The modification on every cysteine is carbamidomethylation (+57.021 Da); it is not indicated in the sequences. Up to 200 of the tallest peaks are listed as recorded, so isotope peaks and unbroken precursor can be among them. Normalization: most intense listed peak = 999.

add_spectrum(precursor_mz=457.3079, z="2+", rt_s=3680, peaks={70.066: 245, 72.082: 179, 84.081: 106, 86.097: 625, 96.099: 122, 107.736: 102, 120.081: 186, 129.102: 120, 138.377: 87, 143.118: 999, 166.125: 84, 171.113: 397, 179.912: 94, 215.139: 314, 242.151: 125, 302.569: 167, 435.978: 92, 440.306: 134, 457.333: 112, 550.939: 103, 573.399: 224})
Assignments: 72.082 -> immonium V, 84.081 -> immonium K-17, 86.097 -> immonium L/I, 129.102 -> y1-18, 143.118 -> a2, 171.113 -> b2, 215.139 -> int. LT, 242.151 -> b3, 573.399 -> y5
Match: GLAVLTVLK, probability 90%
PTMs: none; Calculated mass: 912.6008 Da; Intensity explained: 67%; Cleavages seen: 3 of 8; From protein: SH3 domain-containing protein (ASPBRDRAFT_113005, A0A1L9V184); Location: 50-58; Organism: Aspergillus brasiliensis

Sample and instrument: Source species: Aspergillus brasiliensis CBS 101740. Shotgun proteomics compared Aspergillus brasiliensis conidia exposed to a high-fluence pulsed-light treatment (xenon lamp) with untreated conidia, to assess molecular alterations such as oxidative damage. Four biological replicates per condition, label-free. The proteins were cleaved with trypsin. Acquired on Q Exactive HF.